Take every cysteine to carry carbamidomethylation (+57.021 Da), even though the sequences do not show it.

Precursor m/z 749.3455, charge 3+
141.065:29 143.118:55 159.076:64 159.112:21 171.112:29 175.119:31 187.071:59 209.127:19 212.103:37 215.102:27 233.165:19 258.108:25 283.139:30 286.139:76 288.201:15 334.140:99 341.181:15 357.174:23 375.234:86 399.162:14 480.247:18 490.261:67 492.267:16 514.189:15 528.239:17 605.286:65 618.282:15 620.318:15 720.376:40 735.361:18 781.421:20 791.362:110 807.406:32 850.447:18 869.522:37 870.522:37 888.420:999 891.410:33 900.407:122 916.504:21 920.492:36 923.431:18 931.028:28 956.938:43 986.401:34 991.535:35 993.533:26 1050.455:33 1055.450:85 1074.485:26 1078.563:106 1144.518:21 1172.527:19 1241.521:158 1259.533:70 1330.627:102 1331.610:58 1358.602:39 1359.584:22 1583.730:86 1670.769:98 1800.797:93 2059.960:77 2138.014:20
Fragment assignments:
y7: 888.42
b12-H2O: 1241.52
y16++: 900.41
y6: 791.36
b3: 334.14
y15: 1670.77
y14: 1583.73
y3: 375.23
y18: 2059.96
b12: 1259.53
y4: 490.26
y5: 605.29
a2: 159.08
b2: 187.07
y17++: 956.94
b13: 1358.60
b9: 986.40
y16-H2O++: 891.41
y1: 175.12
a11: 1144.52
b11: 1172.53
internal PWDD: 514.19
y2: 288.20
Proposed peptides:
1. GEFLESDSVSVSVPWDDSLR, carrying a sodium ion in place of a proton (+21.982 Da) at an undetermined site [90%]
From protein: Nestin (NES, P48681) | Location: 1455-1474

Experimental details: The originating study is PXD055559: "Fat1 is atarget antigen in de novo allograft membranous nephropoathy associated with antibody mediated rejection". Species: Homo sapiens. Sample conditions: material: kidney allograft glomeruli (laser-microdissected, FFPE). The sample was digested using trypsin. Spectrometer: Q Exactive.